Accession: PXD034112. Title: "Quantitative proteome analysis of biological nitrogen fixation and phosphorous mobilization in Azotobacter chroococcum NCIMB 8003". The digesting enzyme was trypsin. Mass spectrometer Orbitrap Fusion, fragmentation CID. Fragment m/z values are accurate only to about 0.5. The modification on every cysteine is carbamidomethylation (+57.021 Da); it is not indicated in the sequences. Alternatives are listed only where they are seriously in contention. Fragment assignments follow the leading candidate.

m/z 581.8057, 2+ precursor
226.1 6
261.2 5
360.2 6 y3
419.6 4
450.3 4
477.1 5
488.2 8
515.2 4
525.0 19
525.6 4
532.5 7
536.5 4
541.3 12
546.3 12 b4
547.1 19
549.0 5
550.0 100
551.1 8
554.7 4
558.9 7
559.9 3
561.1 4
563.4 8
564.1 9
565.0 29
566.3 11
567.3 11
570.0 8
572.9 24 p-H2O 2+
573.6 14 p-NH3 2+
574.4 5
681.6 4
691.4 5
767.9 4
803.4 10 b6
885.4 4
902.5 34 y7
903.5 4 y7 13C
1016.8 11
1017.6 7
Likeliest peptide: M[+15.9949]LREQEVNK
Chance of being right: 0.98
Modifications: oxidation on M1; Chemical formula: C47H83N15O17S; Precursor mass error: +13.4 ppm; Explained intensity: 23%; Cleavages seen: 3 of 8; Stretches of unproven order: M1-L2, R3-E4, Q5-E6, V7-K9